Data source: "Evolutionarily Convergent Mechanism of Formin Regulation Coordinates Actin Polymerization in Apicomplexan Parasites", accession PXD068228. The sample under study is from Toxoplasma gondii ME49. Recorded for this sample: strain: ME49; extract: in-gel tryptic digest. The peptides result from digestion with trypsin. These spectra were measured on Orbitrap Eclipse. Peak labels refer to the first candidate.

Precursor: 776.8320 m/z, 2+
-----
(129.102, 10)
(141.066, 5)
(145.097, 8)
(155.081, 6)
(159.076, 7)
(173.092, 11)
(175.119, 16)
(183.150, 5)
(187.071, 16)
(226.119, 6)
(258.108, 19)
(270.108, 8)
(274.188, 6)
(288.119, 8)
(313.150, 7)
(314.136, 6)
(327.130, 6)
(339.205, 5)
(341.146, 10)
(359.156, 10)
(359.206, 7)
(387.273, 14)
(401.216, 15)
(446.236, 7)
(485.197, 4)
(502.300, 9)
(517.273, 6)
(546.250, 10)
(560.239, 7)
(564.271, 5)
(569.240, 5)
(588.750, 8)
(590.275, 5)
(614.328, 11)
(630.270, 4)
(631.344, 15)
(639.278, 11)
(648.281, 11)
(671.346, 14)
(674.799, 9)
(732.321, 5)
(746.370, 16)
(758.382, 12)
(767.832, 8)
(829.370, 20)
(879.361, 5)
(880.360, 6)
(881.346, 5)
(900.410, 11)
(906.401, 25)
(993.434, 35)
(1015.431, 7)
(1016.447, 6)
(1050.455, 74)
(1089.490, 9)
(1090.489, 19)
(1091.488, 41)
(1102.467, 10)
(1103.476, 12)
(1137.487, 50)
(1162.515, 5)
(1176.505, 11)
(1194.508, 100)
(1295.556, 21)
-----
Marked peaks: internal-AT-CO at 145.10, internal-AT-H2O at 155.08, a2 at 159.08, internal-AT at 173.09, y1 at 175.12, b2 at 187.07, b3 at 258.11, internal-DAT-H2O at 270.11, y2 at 274.19, internal-DAT at 288.12, b4-H2O at 341.15, b4 at 359.16, y3 at 387.27, b6-H2O at 485.20, y4 at 502.30, y11-H2O²⁺ at 588.75, y5 at 631.34, y12-H2O²⁺ at 639.28, y12²⁺ at 648.28, y13-H2O²⁺ at 674.80, y6 at 746.37, p-H2O²⁺ at 767.83, y7 at 906.40, y8 at 993.43, y9 at 1050.46, y10 at 1137.49, y11-H2O at 1176.51, y11 at 1194.51, y12 at 1295.56
Suggested sequence: ADATGSGSC[Carbamidomethyl]DEDIVR
ID confidence: near certain
Mods: carbamidomethylation on C9; Monoisotopic mass: 1551.6471 Da; Matched intensity: 63%; Protein: Uncharacterized protein (TGME49_270220, S8EYA3); Residues: 1238-1252; Measured neutral mass: 1551.649 Da